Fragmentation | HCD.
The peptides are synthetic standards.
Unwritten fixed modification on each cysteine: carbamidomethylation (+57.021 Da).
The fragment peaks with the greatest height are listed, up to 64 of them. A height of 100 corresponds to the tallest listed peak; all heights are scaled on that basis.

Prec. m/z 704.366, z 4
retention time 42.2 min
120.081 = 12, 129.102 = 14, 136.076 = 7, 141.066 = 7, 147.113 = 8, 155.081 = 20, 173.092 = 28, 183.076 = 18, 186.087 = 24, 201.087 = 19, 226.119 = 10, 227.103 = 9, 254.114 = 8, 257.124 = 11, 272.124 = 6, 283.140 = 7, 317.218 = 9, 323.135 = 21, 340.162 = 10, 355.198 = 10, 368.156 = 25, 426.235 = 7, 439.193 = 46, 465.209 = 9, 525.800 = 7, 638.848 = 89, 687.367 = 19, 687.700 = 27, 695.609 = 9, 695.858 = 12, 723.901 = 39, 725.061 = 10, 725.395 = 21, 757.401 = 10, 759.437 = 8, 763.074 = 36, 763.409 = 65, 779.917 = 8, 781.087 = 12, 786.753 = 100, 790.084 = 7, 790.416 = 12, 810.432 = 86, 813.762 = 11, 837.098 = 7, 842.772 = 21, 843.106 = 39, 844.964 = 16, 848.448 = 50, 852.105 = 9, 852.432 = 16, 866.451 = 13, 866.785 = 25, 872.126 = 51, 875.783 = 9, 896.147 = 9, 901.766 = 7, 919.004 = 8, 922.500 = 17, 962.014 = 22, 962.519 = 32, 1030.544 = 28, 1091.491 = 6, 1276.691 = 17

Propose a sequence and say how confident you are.
EAANAANIHSFIEGLPEKYNTQVGLK - very high, 99%

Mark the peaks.
- y1 +K, 147.113
- y3 +GL, 317.218
- y7, 759.437
- y8 +Y, 922.500
- y9++ +K, 525.800
- y11 +PE, 1276.691
- y11++, 638.848
- y11+++, 426.235
- y13++ +GL, 723.901
- y15++ +IE, 844.964
- y17++ +SF, 962.014
- y18++ +H, 1030.544
- y18+++, 687.367
- y19+++ +I, 725.061
- y20+++ +N, 763.074
- y21+++ +A, 786.753
- y22+++ +A, 810.432
- y23+++ +N, 848.448
- y24+++ +A, 872.126
- b2 +EA, 201.087
- b3 +A, 272.124
- y1-H2O, 129.102
- y14-NH3++, 779.917
- b2-H2O, 183.076
- b3-H2O, 254.114
- b4-H2O, 368.156
- b5-H2O, 439.193
- a2, 173.092
- internal AN, 186.087
- internal PE, 227.103
- internal AAN, 257.124
- internal PEK, 355.198
- imm F, 120.081
- imm Y, 136.076
- y18+++ isotope, 687.700
- y19+++ isotope, 725.395
- y20+++ isotope, 763.409
- y17++ isotope, 962.519

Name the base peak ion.
For m/z 786.753, the assignment is y21+++: the last 21 residues (ANIHSFIEGLPEKYNTQVGLK), charge 3+.